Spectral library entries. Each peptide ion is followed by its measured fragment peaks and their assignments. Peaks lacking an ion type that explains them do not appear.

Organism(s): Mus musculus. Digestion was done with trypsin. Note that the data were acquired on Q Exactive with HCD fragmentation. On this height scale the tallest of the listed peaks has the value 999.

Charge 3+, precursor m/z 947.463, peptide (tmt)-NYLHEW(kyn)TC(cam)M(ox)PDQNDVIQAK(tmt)
BEGIN PEAKS
101.071 (55) Imm-Q
110.072 (502) Imm-H
185.092 (58) int. PD-CO
213.087 (109) int. PD
230.170 (738) tag ion
249.098 (67) int. HE-H2O
267.109 (95) int. HE
316.218 (85) a1
329.145 (51) int. NDV
341.145 (134) int. PDQ
344.213 (329) b1
358.135 (65) int. DQN
376.275 (812) y1
379.213 (236) b4 2+
443.735 (192) b5 2+
447.313 (783) y2
455.188 (65) int. PDQN
479.281 (278) a2
507.276 (691) b2
529.764 (50) b6-H2O 2+
538.772 (204) b6 2+
557.361 (122) y3-H2O
558.343 (282) y3-NH3
570.215 (171) int. PDQND
575.371 (671) y3
580.290 (313) b7-H2O 2+
592.364 (144) a3
620.360 (999) b3
688.454 (748) y4
729.425 (164) a4
757.418 (379) b4
787.524 (203) y5
868.451 (77) b5-H2O
886.461 (264) b5
902.549 (131) y6
1016.596 (92) y7
1076.537 (70) b6
1127.623 (63) y8-NH3
1160.566 (61) b7-NH3
1177.580 (49) b7
1356.722 (59) y10
END PEAKS
Confidence: 90%

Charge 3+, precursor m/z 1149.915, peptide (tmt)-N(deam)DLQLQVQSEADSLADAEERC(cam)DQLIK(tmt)
BEGIN PEAKS
230.170 (516) tag ion
242.149 (60) int. LQ
345.197 (256) b1
376.276 (798) y1
460.225 (999) b2
489.360 (239) y2
545.313 (59) a3
573.309 (251) b3
581.335 (70) y7 2+
602.443 (62) y3
645.859 (69) y8 2+
673.367 (64) a4
701.366 (559) b4
712.488 (52) y4-H2O
713.475 (57) y4-NH3
730.500 (353) y4
745.894 (482) y10 2+
814.451 (300) b5
914.513 (41) a6
938.985 (360) y14 2+
942.511 (320) b6
1041.580 (252) b7
1096.532 (47) y17 2+
1309.139 (57) y21-NH3 2+
1571.768 (44) b12
1572.782 (71) b12 M+1
END PEAKS
Confidence: 99%

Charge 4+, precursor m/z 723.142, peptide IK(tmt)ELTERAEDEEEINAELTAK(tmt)
BEGIN PEAKS
102.056 (182) Imm-E
145.097 (44) int. TA-CO
158.093 (77) int. NA-CO
173.092 (64) int. TA
186.088 (120) int. NA
187.144 (53) int. LT-CO
197.129 (114) int. LT-H2O
201.087 (96) int. AE
215.139 (120) int. LT
225.124 (75) int. EL-H2O
228.134 (69) int. IN
230.170 (511) tag ion
241.082 (58) int. EE-H2O
243.134 (33) int. EL
259.093 (40) int. EE
315.130 (58) int. NAE
376.276 (934) y1
447.313 (999) y2
471.350 (41) b2
472.263 (39) b10 3+
530.351 (46) y3-H2O
548.361 (949) y3
558.292 (48) b12 3+
600.393 (41) b3
601.305 (71) b13 3+
643.436 (59) y4-H2O
650.377 (62) b9 2+
661.445 (291) y4
700.693 (72) b16 3+
707.891 (275) b10 2+
772.413 (169) b11 2+
772.478 (33) y5-H2O
790.489 (67) y5
836.934 (299) b12 2+
892.450 (73) b13-H2O 2+
901.455 (706) b13 2+
957.998 (127) b14 2+
1015.018 (120) b15 2+
1050.539 (34) b16 2+
1115.062 (42) b17 2+
END PEAKS
Confidence: 99%